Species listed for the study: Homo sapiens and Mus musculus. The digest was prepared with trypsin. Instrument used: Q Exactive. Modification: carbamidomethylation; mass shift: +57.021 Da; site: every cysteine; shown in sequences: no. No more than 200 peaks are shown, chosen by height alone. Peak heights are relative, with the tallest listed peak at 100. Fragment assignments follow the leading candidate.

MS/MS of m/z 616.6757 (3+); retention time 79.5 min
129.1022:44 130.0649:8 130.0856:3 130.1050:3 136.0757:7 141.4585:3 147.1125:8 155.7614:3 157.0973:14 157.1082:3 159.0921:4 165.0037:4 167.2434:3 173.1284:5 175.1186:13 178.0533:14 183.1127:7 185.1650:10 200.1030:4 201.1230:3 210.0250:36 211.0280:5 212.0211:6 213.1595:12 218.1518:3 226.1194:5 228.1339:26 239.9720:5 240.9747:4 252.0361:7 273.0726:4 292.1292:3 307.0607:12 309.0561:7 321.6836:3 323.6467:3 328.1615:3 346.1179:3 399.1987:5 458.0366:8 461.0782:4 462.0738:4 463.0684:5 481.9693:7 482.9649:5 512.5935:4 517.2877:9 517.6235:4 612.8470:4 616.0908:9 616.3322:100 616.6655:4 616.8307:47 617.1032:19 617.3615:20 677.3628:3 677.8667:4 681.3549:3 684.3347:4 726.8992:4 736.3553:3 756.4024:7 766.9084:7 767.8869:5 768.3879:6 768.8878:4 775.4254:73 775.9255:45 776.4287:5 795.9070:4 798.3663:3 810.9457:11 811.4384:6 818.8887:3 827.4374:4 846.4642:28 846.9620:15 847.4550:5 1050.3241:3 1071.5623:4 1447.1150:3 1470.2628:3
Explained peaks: 775.43: y14(2+); 775.93: y14(2+) M+1; 129.10: a2; 846.46: y16(2+); 228.13: b3; 846.96: y16(2+) M+1; 157.10: b2; 175.12: y1; 810.95: y15(2+); 766.91: y14-NH3(2+); 756.40: y7; 776.43: y14(2+) M+2; 726.90: y13(2+); 200.10: int AQ; 612.85: y11(2+); 677.87: y12(2+) M+1; 321.68: y5(2+); 677.36: y12(2+); 130.11: a2 M+1; 157.11: y1-H2O
Best hit: GVAAPVERAQLGGPELQR
How sure: secure, 99%
Not ruled out: none in contention
PTMs: none; Formula: C79H134N26O25; Theoretical neutral mass: 1847.0013 Da; Precursor mass error: +2.1 ppm; Share of listed intensity explained: 38%; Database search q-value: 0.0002; Protein: Peptide deformylase, mitochondrial (PDF, Q9HBH1); Species: Homo sapiens; Order taken from the database: G1-V2, R8-L11, P14-Q17